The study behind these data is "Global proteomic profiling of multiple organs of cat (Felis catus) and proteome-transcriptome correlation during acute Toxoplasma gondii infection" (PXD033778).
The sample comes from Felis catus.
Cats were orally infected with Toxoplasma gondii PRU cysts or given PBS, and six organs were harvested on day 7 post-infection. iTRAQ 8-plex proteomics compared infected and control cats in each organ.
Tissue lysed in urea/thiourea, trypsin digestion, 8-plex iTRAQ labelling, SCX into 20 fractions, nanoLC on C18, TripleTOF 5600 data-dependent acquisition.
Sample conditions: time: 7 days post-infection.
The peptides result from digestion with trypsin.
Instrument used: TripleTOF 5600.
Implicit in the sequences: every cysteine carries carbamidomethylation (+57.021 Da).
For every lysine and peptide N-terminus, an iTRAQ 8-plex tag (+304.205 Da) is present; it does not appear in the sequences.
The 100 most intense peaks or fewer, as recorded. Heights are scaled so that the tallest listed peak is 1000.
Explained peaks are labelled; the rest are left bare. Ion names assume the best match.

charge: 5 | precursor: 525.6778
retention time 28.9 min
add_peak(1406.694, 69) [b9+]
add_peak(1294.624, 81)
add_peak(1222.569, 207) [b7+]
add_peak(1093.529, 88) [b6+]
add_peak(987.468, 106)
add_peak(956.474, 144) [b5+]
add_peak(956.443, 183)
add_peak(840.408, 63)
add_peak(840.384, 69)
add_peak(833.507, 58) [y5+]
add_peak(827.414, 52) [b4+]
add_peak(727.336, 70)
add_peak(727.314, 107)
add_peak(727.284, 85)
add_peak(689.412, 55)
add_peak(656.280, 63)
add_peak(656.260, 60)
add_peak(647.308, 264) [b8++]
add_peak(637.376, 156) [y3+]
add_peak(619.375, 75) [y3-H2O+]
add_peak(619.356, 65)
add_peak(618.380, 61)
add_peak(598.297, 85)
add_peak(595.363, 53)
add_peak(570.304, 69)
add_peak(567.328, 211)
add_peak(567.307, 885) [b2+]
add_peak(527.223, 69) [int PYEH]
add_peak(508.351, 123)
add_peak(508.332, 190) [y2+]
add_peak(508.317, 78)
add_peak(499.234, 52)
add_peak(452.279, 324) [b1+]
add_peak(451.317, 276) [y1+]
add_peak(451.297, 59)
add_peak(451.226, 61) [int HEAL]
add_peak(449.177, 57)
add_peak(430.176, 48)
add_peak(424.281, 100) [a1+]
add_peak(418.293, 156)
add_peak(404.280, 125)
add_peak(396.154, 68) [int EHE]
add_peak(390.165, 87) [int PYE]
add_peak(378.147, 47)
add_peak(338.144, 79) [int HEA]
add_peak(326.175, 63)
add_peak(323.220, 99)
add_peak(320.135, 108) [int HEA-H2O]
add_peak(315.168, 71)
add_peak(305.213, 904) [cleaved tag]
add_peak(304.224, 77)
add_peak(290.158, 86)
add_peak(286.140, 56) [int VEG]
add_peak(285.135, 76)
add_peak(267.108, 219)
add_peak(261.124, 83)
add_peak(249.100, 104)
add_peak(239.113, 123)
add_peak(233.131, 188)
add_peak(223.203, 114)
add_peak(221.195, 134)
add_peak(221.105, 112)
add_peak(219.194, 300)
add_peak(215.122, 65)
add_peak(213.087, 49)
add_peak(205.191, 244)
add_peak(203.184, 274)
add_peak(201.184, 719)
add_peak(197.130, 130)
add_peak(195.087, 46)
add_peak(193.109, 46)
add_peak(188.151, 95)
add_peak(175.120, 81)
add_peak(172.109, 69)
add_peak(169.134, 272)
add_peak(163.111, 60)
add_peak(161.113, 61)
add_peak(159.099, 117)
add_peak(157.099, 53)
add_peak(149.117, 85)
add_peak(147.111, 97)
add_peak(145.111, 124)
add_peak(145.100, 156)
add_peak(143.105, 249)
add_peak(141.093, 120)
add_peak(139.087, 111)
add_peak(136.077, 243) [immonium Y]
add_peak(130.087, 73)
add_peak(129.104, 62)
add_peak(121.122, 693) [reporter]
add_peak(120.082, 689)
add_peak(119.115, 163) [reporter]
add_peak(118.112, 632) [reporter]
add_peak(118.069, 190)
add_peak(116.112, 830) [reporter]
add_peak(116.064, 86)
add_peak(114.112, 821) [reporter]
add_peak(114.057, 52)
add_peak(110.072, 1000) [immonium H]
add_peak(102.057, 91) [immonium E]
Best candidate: FDPYEHEALFHTPVEGK (prob. 99%)
Modified residues: only the fixed ones; Molecular formula: C108[13C]14H178N28[15N]2O34; Monoisotopic mass: 2623.3532 Da; Matched intensity: 51%; Bond coverage: 12 of 16; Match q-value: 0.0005; From protein: GrpE protein homolog (GRPEL1, A0ABI7ZW97); Species: Felis catus